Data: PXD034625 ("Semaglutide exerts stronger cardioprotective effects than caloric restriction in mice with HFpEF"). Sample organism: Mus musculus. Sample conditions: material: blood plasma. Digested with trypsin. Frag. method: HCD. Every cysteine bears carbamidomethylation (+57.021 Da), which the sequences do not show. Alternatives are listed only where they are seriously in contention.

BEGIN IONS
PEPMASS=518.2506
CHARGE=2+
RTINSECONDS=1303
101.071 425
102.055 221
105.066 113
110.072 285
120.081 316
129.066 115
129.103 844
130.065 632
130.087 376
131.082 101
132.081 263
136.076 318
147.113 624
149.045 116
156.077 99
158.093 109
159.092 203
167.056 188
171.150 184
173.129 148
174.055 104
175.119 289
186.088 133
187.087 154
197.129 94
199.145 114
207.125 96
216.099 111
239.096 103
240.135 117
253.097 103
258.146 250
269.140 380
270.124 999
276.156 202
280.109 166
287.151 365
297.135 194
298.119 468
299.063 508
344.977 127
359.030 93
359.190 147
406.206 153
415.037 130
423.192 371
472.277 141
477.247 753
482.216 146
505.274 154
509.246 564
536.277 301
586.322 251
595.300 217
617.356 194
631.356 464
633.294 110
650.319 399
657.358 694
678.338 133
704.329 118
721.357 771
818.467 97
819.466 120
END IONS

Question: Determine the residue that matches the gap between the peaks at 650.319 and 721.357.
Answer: Spacing 71.038 -> alanine (A), residue mass 71.037.

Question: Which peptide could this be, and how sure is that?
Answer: QWANLM[Oxidation]EK
Confidence: very high

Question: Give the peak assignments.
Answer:
101.071,a1
102.055,imm(E)
129.103,y1-H2O
130.087,y1-NH3
147.113,y1
159.092,imm(W)
258.146,y2-H2O
276.156,y2
287.151,a2
297.135,b2-H2O
298.119,b2-NH3
359.190,y3-CH4SO
423.192,y3
472.277,y4-CH4SO
482.216,b4-H2O
509.246,parent-H2O++
536.277,y4
586.322,y5-CH4SO
595.300,b5-H2O
633.294,y5-NH3
650.319,y5
657.358,y6-CH4SO
704.329,y6-NH3
721.357,y6

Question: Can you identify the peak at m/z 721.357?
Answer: You are looking at y6 at m/z 721.357, which corresponds to the last 6 residues (ANLMEK), charge 1+.

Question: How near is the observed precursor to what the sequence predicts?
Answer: m/z (calc) = 518.2500; error = +1.1 ppm.

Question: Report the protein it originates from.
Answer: Apolipoprotein E (Apoe, P08226), residues 285 to 292.

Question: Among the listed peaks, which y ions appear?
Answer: y1, y2, y3, y4, y5 and y6.